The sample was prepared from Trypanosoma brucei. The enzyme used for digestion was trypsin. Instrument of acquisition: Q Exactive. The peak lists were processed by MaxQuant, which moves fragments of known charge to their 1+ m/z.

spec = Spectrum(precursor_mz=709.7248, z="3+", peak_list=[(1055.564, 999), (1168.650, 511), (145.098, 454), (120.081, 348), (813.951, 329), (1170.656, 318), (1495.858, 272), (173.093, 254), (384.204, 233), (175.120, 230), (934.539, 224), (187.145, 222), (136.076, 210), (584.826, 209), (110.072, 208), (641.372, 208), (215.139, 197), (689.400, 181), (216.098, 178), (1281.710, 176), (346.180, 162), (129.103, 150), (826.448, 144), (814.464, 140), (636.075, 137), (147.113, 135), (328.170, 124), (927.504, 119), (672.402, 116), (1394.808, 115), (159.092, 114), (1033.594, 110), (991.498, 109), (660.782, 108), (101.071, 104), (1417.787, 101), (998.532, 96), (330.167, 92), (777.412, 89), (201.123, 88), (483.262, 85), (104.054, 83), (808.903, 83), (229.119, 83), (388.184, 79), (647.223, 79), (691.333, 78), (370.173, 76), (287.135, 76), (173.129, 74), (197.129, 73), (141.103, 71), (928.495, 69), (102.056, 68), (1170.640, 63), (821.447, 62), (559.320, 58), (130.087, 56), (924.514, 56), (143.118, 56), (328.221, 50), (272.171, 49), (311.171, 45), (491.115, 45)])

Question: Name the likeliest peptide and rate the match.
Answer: TANTLMTLIIGATHSQVSIR [99%]

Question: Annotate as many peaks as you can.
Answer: {"101.07": "imm Q", "104.05": "imm M", "110.07": "imm H", "145.10": "a2", "173.09": "b2", "173.13": "internal SI-CO", "175.12": "y1", "187.15": "internal TL-CO", "197.13": "internal TL-H2O", "201.12": "internal SI", "215.14": "internal TL", "216.10": "internal NT", "287.14": "b3", "328.17": "internal TLM-H2O", "328.22": "internal TLI", "346.18": "internal TLM", "370.17": "b4-H2O", "388.18": "b4", "483.26": "b5-H2O", "584.83": "y11(2+)", "641.37": "y12(2+)", "689.40": "y6", "813.95": "y15(2+)", "826.45": "y7", "927.50": "y8", "998.53": "y9", "1055.56": "y10", "1168.65": "y11", "1281.71": "y12", "1394.81": "y13", "1495.86": "y14"}